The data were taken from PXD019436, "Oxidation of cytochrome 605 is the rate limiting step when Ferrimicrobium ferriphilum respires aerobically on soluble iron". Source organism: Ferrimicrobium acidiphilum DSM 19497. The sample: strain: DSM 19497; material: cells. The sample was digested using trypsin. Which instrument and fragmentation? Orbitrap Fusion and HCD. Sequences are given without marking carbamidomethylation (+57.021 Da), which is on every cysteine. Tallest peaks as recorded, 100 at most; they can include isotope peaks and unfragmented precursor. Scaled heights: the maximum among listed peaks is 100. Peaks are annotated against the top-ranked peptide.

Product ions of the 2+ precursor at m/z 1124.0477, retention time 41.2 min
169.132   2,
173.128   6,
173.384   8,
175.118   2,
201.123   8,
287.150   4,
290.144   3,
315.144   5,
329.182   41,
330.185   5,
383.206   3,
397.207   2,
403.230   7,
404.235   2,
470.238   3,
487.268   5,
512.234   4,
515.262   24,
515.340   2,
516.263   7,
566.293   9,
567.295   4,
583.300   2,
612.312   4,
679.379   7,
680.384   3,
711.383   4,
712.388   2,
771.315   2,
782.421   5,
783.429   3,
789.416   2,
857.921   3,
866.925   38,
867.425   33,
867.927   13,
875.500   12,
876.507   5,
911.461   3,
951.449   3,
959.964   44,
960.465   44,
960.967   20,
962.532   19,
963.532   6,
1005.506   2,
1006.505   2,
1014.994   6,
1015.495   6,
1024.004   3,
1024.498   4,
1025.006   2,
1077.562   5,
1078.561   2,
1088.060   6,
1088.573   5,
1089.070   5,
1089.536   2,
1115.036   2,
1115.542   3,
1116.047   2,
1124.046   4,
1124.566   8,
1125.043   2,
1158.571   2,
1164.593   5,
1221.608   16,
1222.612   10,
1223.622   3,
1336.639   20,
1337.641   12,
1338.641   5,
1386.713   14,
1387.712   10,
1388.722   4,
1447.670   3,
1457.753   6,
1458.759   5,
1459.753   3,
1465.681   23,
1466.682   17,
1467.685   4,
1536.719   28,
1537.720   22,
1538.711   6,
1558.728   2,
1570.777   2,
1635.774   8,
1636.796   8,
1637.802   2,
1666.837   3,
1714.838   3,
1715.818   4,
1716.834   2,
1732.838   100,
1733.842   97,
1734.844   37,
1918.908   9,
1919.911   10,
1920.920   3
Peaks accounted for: a2 173.128 | y1 175.118 | b2 201.123 | int QW-CO 287.150 | y2 290.144 | int QW 315.144 | b3 329.182 | b3 isotope 330.185 | int WPV 383.206 | int PVAE 397.207 | y3 403.230 | y3 isotope 404.235 | a4 487.268 | int PVAED 512.234 | b4 515.262 | b4 isotope 516.263 | y4 566.293 | y4 isotope 567.295 | b5 612.312 | y5 679.379 | y5 isotope 680.384 | b6 711.383 | b6 isotope 712.388 | b7 782.421 | b7 isotope 783.429 | y16-H2O++ 857.921 | y16++ 866.925 | y16++ isotope 867.425 | y16++ 2nd isotope 867.927 | y7 875.500 | y7 isotope 876.507 | b8 911.461 | y17-NH3++ 951.449 | y17++ 959.964 | y17++ isotope 960.465 | y17++ 2nd isotope 960.967 | y8 962.532 | y8 isotope 963.532 | y18-H2O++ 1014.994 | y18-H2O++ isotope 1015.495 | y9 1077.562 | y9 isotope 1078.561 | parent-H2O++ 1115.036 | parent-H2O++ isotope 1115.542 | parent-H2O++ 2nd isotope 1116.047 | parent++ 1124.046 | y10 1164.593 | y11 1221.608 | y11 isotope 1222.612 | y11 2nd isotope 1223.622 | y12 1336.639 | y12 isotope 1337.641 | y12 2nd isotope 1338.641 | y13-H2O 1447.670 | y13 1465.681 | y13 isotope 1466.682 | y13 2nd isotope 1467.685 | y14 1536.719 | y14 isotope 1537.720 | y14 2nd isotope 1538.711 | y15 1635.774 | y16-H2O 1714.838 | y16-NH3 1715.818 | y16-NH3 isotope 1716.834 | y16 1732.838 | y16 isotope 1733.842 | y16 2nd isotope 1734.844 | y17 1918.908 | y17 isotope 1919.911 | y17 2nd isotope 1920.920
Candidates:
1) SLQWPVAEDGSDSPVLYLDR | 99%
Formula: C100H151N25O34
Mass error: -2.1 ppm
Share of listed intensity explained: 88%
Bond coverage: 17 of 19
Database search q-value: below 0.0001
Organism: Ferrimicrobium acidiphilum
Measured neutral mass: 2246.081 Da